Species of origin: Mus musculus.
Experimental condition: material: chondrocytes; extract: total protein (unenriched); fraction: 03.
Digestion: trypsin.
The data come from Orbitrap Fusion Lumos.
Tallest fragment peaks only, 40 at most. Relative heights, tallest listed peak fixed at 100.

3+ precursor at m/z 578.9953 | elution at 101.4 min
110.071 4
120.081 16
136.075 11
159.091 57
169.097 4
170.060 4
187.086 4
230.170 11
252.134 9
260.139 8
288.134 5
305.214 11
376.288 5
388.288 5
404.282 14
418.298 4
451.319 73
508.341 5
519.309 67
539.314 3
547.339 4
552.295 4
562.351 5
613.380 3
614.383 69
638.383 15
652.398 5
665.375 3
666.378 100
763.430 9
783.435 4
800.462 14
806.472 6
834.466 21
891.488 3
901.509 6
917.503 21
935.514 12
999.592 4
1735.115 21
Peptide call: (+304.21)-VDFPATWYK(+304.21), 99%
Modifications: a TMTpro tag on the N-terminus and a TMTpro tag on K9; Elemental formula: C72[13C]14H125N13[15N]4O20; Matched intensity: 84%; Bond coverage: 8 of 8; Protein: Obscurin-like protein 1 (Obsl1, D3YYU8); Taxon: Mus musculus; Neutral mass: 1733.964 Da
Annotation:
120.081,imm(F)
136.075,imm(Y)
159.091,imm(W)
169.097,PA internal
260.139,TW-CO internal
288.134,TW internal
305.214,cleaved tag
376.288,a(1)+
404.282,b(1)+
451.319,y(1)+
519.309,b(2)+
614.383,y(2)+
638.383,a(3)+
666.378,b(3)+
763.430,b(4)+
783.435,y(3)-NH3+
800.462,y(3)+
806.472,a(5)+
834.466,b(5)+
901.509,y(4)+
917.503,b(6)-H2O+
935.514,b(6)+